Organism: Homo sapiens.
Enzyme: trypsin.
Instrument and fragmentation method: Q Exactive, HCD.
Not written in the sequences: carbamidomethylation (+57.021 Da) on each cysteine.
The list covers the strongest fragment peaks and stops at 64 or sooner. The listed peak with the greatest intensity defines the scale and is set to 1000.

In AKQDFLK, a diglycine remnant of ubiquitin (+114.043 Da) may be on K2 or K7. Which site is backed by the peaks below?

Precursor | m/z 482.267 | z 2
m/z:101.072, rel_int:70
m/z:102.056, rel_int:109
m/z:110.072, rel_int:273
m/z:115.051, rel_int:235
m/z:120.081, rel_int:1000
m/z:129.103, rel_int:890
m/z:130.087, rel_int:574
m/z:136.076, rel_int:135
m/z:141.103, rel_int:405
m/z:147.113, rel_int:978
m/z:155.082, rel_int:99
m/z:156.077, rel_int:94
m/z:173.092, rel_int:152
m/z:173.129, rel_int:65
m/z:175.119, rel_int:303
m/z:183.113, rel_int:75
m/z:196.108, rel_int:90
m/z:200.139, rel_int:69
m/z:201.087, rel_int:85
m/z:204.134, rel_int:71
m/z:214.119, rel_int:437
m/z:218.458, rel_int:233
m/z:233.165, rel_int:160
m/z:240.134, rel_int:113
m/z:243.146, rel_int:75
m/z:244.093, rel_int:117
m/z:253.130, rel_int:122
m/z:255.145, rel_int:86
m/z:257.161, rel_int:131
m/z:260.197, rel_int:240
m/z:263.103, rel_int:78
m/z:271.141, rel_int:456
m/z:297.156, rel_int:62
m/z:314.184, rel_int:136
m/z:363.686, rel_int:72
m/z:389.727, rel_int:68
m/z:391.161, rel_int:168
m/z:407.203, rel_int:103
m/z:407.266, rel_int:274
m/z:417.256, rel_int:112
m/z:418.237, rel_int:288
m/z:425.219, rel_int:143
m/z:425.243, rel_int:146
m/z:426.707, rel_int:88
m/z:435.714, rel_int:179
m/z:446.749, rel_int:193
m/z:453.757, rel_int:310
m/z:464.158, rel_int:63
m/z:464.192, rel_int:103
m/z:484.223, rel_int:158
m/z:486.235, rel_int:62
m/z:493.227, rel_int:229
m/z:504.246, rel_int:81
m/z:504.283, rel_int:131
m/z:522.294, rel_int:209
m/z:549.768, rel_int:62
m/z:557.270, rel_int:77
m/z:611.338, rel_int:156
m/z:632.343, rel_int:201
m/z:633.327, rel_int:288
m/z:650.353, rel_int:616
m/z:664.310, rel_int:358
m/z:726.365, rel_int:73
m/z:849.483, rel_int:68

The modification is assigned to K2: AK(+114.04)QDFLK. y1 at 147.113, y3 at 407.266 and y5 at 650.353 can be explained by K2 but not by K7.

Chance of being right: 0.99
Assigned peaks: 101.072 immonium Q; 120.081 immonium F; 129.103 y1-H2O; 130.087 y1-NH3; 147.113 y1; 260.197 y2; 297.156 b2-NH3; 314.184 b2; 391.161 int. QDF; 407.266 y3; 425.219 b3-NH3; 446.749 y6(2+); 486.235 int. K(+114.04)QD; 504.246 int. QDFL; 504.283 y4-H2O; 522.294 y4; 557.270 b4; 632.343 y5-H2O; 633.327 y5-NH3; 650.353 y5